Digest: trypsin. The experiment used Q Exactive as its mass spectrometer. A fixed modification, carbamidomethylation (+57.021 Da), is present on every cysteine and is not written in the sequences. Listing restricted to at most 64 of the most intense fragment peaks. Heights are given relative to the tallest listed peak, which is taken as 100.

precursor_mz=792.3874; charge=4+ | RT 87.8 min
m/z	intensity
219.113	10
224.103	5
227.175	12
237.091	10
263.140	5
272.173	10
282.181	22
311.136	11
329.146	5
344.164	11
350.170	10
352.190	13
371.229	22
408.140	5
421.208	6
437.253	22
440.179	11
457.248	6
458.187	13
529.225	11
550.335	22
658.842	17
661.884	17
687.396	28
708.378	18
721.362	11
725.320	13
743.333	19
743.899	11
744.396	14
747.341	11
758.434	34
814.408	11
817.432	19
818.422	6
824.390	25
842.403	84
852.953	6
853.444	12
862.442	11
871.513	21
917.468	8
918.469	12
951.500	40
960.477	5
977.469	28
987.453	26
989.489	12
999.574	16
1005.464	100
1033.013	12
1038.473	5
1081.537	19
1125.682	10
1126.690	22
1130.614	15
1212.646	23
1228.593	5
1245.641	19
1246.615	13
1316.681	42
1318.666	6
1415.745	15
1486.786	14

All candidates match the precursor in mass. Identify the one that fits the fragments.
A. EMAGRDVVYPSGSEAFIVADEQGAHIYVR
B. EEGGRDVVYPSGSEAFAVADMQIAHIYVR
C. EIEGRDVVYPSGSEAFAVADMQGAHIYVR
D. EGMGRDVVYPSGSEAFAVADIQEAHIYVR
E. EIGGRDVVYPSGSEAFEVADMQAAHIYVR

B, that is, EEGGRDVVYPSGSEAFAVADMQIAHIYVR. Ion types: b and y; matched: 4 for A, 24 for B, 5 for C, 5 for D and 5 for E.

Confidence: 0.99
Identified fragments: y3 (437.253), y4 (550.335), y5 (687.396), y6 (758.434), y7 (871.513), y8 (999.574), y9 (1130.614), y10 (1245.641), y11 (1316.681), y11 2+ (658.842), y12 (1415.745), y12 2+ (708.378), y13 (1486.786), y13 2+ (743.899), y14 2+ (817.432), y15 2+ (852.953), y16 2+ (917.468), y18 2+ (989.489), y19 2+ (1033.013), y20 2+ (1081.537), y20 3+ (721.362), b7 (743.333), b8 (842.403), b9 (1005.464), b7-H2O (725.320), b8-H2O (824.390), b9-H2O (987.453), a8 (814.408), a9 (977.469), AF internal (219.113), VY internal (263.140), PSGS internal (329.146), PSGSE internal (458.187), PSGSEA internal (529.225), y13 2+ iso1 (744.396)